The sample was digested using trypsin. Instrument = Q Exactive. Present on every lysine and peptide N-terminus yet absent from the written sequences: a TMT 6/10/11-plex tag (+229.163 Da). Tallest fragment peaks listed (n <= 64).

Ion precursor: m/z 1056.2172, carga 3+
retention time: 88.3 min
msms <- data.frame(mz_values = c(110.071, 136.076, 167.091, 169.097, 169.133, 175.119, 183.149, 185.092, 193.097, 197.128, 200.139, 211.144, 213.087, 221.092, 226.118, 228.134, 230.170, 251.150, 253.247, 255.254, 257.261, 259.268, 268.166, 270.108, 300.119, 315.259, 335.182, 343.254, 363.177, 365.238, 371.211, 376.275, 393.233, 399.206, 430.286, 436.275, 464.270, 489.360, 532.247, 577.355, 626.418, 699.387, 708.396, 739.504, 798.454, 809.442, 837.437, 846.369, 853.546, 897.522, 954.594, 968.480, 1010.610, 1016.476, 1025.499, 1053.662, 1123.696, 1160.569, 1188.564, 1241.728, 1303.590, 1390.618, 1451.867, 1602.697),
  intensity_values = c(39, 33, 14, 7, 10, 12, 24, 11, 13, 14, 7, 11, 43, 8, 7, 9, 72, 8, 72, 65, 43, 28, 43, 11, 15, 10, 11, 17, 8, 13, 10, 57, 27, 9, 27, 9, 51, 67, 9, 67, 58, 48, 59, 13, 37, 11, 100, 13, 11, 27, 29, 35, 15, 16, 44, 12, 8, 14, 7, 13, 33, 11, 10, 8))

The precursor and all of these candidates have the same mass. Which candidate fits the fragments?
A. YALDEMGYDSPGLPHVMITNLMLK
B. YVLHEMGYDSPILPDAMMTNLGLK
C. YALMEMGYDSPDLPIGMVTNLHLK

C fits best. Matched b and y ion counts: 6 for A, 3 for B and 20 for C.

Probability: 99%
Fragment ions:
  837.437 b5+
  230.170 tag ion
  577.355 b3+
  489.360 y2+
  708.396 b4+
  626.418 y3+
  376.275 y1+
  464.270 b2+
  1025.499 b7+
  268.166 internal PIG
  213.087 internal PD
  110.071 Imm-H
  968.480 b6+
  136.076 Imm-Y
  1303.590 b9+
  954.594 y6+
  393.233 b1+
  183.149 internal LP-CO
  300.119 internal DSP
  1160.569 a8+
  739.504 y4+
  1241.728 y9+
  365.238 a1+
  193.097 internal GY-CO
  1053.662 y7+
  211.144 internal LP
  809.442 a5+
  853.546 y5+
  185.092 internal SP
  1390.618 b10+
  1451.867 y11+
  436.275 a2+
  399.206 internal PIGM
  228.134 internal NL
  1602.697 b12+
  251.150 internal LH
  221.092 internal GY
  200.139 internal NL-CO
  1188.564 b8+